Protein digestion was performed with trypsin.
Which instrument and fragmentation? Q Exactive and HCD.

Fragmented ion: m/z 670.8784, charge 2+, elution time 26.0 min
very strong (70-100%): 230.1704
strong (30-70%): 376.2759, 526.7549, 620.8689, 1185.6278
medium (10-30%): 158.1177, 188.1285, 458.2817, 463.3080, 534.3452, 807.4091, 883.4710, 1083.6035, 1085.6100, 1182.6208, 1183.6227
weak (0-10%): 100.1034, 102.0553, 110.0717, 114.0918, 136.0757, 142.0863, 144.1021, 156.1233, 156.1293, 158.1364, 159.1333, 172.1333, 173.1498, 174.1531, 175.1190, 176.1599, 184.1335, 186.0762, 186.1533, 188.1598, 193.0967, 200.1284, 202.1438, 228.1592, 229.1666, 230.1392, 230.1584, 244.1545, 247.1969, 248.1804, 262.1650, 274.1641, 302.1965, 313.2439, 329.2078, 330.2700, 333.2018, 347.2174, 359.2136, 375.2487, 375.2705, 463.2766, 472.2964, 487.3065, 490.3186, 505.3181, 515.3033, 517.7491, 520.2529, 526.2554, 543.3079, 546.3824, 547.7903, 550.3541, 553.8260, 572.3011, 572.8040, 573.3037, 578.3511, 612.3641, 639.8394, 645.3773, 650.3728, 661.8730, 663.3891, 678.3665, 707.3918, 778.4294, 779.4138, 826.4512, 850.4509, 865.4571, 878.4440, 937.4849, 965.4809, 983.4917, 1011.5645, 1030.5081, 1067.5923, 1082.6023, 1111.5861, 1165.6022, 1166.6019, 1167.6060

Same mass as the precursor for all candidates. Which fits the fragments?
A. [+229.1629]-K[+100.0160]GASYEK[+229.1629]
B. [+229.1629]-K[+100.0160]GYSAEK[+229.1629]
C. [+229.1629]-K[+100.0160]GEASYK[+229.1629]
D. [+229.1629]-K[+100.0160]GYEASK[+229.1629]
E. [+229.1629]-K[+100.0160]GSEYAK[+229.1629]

Option D.

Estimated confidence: 90%
Peak assignments: 376.28 = y1, 463.31 = y2, 534.35 = y3, 663.39 = y4, 826.45 = y5, 883.47 = y6, 458.28 = b1, 515.30 = b2, 678.37 = b3, 807.41 = b4, 878.44 = b5, 965.48 = b6, 645.38 = y4-H2O, 865.46 = y6-H2O, 487.31 = a2, 650.37 = a3, 779.41 = a4, 850.45 = a5, 937.48 = a6, 661.87 = p-H2O++, 102.06 = immonium E, 136.08 = immonium Y, 230.17 = whole tag